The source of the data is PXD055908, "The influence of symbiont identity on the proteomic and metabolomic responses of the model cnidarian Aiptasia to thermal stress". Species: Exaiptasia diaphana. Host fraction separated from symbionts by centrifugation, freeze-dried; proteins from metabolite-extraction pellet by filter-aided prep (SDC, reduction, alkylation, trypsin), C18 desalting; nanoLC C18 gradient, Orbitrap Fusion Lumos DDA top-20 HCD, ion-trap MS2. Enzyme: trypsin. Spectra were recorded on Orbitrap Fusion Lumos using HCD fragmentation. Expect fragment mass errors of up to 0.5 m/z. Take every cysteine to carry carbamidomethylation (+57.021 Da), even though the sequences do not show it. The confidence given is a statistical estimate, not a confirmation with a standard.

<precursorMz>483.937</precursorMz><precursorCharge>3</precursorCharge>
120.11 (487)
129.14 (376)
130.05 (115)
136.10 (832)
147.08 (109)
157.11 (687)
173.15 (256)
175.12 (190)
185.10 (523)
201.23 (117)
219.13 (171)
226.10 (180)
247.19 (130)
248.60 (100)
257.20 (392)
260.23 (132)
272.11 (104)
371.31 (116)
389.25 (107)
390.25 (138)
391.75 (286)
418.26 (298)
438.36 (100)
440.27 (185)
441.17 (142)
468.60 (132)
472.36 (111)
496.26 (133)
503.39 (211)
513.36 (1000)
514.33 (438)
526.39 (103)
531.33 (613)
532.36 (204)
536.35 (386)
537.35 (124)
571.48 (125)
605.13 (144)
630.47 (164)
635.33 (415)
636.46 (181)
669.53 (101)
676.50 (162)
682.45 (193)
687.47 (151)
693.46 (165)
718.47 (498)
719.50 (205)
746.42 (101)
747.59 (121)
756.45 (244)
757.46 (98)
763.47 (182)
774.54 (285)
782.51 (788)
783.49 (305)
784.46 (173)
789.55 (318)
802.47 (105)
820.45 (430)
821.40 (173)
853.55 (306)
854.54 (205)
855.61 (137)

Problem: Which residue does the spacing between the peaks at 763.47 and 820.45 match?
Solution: The gap comes to 56.98. The residue that fits is glycine (G), residue mass 57.02.

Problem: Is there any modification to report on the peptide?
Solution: No modification to report.

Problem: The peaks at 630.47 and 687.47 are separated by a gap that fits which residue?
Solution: Observed 57.00, residue mass 57.02, matched to glycine (G).

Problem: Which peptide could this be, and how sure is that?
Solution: RNFLVGSYPQLR
Match confidence: almost certain

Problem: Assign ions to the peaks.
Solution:
immonium F: 120.11
a(1): 129.14
immonium Y: 136.10
y(1)-H2O: 157.11
y(1): 175.12
a(3): 390.25
b(3): 418.26
a(4): 503.39
y(4): 513.36
y(4) 13C: 514.33
b(4): 531.33
b(4) 13C: 532.36
b(5): 630.47
y(5): 676.50
b(6): 687.47
b(7)-H2O: 756.45
b(7)-H2O 13C: 757.46
y(6): 763.47
b(7): 774.54
y(7): 820.45
y(7) 13C: 821.40

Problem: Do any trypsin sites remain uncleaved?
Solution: 1 altogether: after R1.

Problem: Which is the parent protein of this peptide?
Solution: Uncharacterized protein (A0A913YK56), residues 8327 to 8338.

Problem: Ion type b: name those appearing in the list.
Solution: b3, b4, b5, b6 and b7.